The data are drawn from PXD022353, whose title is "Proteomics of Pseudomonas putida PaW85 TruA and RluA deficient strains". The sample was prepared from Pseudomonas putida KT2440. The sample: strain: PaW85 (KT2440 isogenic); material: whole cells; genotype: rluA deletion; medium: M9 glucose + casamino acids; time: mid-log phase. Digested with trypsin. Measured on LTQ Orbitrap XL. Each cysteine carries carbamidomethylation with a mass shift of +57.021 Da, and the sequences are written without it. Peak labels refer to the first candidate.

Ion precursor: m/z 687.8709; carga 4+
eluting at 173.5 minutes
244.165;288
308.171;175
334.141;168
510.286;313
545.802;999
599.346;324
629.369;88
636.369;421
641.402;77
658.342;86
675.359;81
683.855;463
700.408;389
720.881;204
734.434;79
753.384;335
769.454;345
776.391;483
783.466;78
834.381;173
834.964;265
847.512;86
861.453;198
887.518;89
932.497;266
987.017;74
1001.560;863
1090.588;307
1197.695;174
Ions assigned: y9 887.518 | y10 +N 1001.560 | y12 +PV 1197.695 | y12(2+) 599.346 | b6 734.434 | b7 +L 847.512 | b9(2+) +N[Deamidated]G 510.286 | b10 +A 1090.588 | b10(2+) 545.802 | b12(2+) +FE 683.855 | b14(2+) +GQ 776.391 | b12-NH3(2+) 675.359 | internal FEG 334.141
Candidate sequences:
1) RLHLVDLN[Deamidated]GAFEGQPVNGEVVTAIAK (highly likely, 85%)
2) something else (less likely, 15%)
Modified residues: deamidation on N8
Formula: C122H198N34O38
Calculated mass: 2747.4606 Da
Intensity explained: 56%
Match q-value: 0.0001
Measured neutral mass: 2747.454 Da
Residues the ladder does not order: R1-D6, N8-G9, F11-E12, G13-Q14, P15-V16, G18-K26